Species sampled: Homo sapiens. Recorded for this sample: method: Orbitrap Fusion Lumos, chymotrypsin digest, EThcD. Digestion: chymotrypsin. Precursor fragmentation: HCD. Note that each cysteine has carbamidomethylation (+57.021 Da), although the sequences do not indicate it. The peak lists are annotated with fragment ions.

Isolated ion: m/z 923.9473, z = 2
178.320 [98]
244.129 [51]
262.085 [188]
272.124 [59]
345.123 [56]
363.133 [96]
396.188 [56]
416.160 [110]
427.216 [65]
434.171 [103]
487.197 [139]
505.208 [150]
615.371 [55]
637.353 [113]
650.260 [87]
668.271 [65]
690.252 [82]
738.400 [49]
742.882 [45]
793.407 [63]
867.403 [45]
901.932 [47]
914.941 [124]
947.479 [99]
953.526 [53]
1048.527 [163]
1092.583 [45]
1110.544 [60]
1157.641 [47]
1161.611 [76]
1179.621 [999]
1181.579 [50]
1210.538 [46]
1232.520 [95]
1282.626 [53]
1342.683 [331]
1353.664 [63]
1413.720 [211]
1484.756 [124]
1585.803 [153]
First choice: unknown
Neutral mass: 1845.880 Da